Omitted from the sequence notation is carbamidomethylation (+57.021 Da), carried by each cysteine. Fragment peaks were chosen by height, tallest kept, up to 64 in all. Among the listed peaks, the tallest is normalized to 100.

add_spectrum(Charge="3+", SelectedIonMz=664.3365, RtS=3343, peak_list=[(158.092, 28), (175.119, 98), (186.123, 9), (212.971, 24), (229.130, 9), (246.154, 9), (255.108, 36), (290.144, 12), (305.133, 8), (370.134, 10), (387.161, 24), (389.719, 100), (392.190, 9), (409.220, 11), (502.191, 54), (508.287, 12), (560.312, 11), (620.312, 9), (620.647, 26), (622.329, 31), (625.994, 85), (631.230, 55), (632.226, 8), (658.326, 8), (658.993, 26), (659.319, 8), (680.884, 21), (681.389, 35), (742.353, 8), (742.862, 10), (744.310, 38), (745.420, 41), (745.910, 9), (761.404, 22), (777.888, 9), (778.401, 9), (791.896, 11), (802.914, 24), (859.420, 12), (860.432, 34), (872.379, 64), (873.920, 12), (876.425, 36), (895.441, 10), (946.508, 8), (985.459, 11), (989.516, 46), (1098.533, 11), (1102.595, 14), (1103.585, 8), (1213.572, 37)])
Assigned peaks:
ion	m/z
y1-NH3	158.092
y1	175.119
y2-NH3	229.130
y2	246.154
b2-NH3	255.108
b3-NH3	370.134
b3	387.161
y6++	389.719
y3-NH3	392.190
y3	409.220
b4	502.191
y4	508.287
y9++	560.312
y5	622.329
y15+++	625.994
b5	631.230
p-H2O+++	658.326
y11++	680.884
y11++ isotope	681.389
b12++	742.353
b6	744.310
y12++	745.420
y6-NH3	761.404
b13++	791.896
y13++	802.914
y14++	860.432
b7	872.379
y7-NH3	876.425
b8	985.459
y8-NH3	989.516
b9	1098.533
y9-NH3	1102.595
b10	1213.572
Sequence: DRDDELQILDRNVYAR
Conf.: 0.99
Modified residues: none
Calculated mass: 1989.9868 Da
Intensity explained: 83%
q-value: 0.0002
Observed mass: 1989.988 Da
Order taken from the database: none

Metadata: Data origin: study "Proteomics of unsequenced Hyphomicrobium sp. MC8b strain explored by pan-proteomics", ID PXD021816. Origin (species): Hyphomicrobium sp. MC8b. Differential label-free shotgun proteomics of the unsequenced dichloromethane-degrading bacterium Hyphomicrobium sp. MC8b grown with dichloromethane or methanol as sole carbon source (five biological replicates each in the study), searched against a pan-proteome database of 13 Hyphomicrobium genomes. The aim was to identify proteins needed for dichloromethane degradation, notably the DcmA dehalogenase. Sample conditions: strain: MC8b; material: cells; medium: mineral minimal medium; time: exponential phase; genome: PRJEB40967. The protease used was trypsin. Mass spectrometer: Q Exactive HF.